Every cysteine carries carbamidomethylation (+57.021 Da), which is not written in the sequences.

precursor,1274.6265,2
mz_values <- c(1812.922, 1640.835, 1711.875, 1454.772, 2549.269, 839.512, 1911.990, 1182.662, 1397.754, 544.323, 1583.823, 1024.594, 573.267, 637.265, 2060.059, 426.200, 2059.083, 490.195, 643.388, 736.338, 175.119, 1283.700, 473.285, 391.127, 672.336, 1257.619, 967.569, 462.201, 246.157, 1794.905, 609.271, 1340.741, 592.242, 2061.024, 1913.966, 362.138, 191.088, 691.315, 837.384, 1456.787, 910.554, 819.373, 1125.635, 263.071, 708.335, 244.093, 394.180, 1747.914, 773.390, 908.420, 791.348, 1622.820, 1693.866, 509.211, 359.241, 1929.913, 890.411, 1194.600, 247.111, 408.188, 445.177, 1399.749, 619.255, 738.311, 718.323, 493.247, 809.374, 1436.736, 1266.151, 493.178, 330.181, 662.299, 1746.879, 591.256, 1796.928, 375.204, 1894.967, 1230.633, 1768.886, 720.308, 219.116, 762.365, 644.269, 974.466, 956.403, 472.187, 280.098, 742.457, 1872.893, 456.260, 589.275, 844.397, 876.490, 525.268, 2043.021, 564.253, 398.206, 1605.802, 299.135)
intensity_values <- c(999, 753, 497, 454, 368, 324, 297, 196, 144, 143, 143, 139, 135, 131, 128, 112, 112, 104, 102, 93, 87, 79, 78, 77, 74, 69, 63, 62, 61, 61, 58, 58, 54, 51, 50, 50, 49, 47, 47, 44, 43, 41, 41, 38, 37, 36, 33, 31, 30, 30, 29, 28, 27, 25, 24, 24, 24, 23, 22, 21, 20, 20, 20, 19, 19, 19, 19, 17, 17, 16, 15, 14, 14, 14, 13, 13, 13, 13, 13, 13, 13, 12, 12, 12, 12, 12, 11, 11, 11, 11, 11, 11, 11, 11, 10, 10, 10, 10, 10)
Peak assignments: 175.119 [y1], 246.157 [y2], 359.241 [y3], 473.285 [y4], 544.323 [y5], 643.388 [y6], 742.457 [y7], 839.512 [y8], 910.554 [y9], 967.569 [y10], 1024.594 [y11], 1125.635 [y12], 1182.662 [y13], 1283.700 [y14], 1340.741 [y15], 1397.754 [y16], 1454.772 [y17], 1583.823 [y18], 1640.835 [y19], 1711.875 [y20], 1812.922 [y21], 1911.990 [y22], 244.093 [b3], 391.127 [b4], 490.195 [b5], 637.265 [b6], 736.338 [b7], 837.384 [b8], 908.420 [b9], 456.260 [y4-NH3], 1622.820 [y19-H2O], 1693.866 [y20-H2O], 1794.905 [y21-H2O], 1894.967 [y22-NH3], 426.200 [b5-CH4SO], 472.187 [b5-H2O], 573.267 [b6-CH4SO], 619.255 [b6-H2O], 672.336 [b7-CH4SO], 718.323 [b7-H2O], 773.390 [b8-CH4SO], 819.373 [b8-H2O], 890.411 [b9-H2O], 462.201 [a5], 609.271 [a6], 219.116 [int. M[Oxidation]V-CO], 247.111 [int. M[Oxidation]V], 263.071 [int. DM[Oxidation]], 362.138 [int. DM[Oxidation]V], 394.180 [int. M[Oxidation]VF], 493.247 [int. M[Oxidation]VFV], 509.211 [int. DM[Oxidation]VF]
Suggested sequence: GADM[Oxidation]VFVTAGEGGGTGTGGAPVVANIAR, probability 99%
Modified residues: oxidation on M4
Precursor mass error: -0.1 ppm
Share of listed intensity explained: 80%
Cleavages seen: 25 of 27
Species: Streptomyces rimosus
Residues whose order the peaks leave open: G1-D3

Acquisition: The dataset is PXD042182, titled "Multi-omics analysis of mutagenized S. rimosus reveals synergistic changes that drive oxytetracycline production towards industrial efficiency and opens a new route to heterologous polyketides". The sample derives from Streptomyces rimosus subsp. rimosus. Sample details: material: cells. Digested with trypsin. Recorded on Q Exactive HF. Multiply charged fragments may be listed at their singly charged m/z, since the data were charge-deconvoluted.